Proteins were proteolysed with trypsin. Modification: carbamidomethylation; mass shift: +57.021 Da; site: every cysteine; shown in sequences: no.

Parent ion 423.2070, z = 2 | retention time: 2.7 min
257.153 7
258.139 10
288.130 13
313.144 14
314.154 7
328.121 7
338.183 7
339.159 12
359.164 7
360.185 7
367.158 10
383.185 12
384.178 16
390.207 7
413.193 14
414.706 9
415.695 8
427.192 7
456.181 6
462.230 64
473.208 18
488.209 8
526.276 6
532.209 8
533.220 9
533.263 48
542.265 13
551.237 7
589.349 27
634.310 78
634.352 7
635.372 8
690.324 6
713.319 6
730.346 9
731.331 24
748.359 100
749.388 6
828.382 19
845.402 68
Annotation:
462.230,y3 +WEK
533.263,y4 +A
634.310,y5 +T
748.359,y6 +N
313.144,b3 +PNT
384.178,b4 +A
258.139,y2-18
730.346,y6-18
731.331,y6-17
367.158,b4-17
845.402,precursor
359.164,int(TAW)
473.208,int(NTAW)
488.209,int(TAWE)
Leading candidate: PNTAWEK
Confidence in the match: very likely
Alternatives: none in contention
PTMs: none; Chemical formula: C38H56N10O12; Monoisotopic mass: 844.4079 Da; Precursor mass error: -10.0 ppm; Share of listed intensity explained: 66%; Specificity: one end was not made by the enzyme; Residues the ladder does not order: W5-K7